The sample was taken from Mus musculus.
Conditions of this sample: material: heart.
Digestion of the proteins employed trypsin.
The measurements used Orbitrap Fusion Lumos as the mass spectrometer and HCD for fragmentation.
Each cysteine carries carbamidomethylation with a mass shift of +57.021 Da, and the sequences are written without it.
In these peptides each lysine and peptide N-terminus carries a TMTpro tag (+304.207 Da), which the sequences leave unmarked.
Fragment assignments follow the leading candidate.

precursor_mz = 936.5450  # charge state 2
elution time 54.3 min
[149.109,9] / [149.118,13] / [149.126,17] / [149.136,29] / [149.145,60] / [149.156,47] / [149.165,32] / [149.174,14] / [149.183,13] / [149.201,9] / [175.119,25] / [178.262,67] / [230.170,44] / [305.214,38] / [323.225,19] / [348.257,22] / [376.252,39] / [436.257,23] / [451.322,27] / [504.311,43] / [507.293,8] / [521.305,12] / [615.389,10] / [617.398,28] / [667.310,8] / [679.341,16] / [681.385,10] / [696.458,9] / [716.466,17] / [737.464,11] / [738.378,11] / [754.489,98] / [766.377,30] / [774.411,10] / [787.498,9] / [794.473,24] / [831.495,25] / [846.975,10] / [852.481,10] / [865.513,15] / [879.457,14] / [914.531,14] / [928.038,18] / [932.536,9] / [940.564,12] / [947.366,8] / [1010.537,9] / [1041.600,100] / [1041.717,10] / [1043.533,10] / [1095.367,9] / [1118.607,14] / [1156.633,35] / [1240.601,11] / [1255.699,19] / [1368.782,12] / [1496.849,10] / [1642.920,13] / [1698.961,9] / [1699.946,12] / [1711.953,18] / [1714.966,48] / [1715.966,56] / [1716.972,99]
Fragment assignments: y1 = 175.119, intact tag = 305.214, a1 = 348.257, b1 = 376.252, b2 = 504.311, y6 2+ = 521.305, b3 = 617.398, b4 = 716.466, y3-NH3 = 737.464, y3 = 754.489, b5 = 831.495, y4-NH3 = 852.481, b6-H2O = 914.531, precursor-NH3 2+ = 928.038, b6 = 932.536, y5 = 940.564, y6 = 1041.600, b8 = 1118.607, y7 = 1156.633, y8 = 1255.699, y9 = 1368.782, y10 = 1496.849
Top hit: AQLVDTADKFR (secure)
Calculated monoisotopic mass: 1871.0762 Da | Error: -0.4 ppm | Share of listed intensity explained: 40% | Cleavages seen: 8 of 10 | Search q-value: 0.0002 | Protein match: Spectrin beta chain, erythrocytic (Sptb, P15508) | Precursor neutral mass: 1871.075 Da | Stretches of unproven order: A7-D8, K9-F10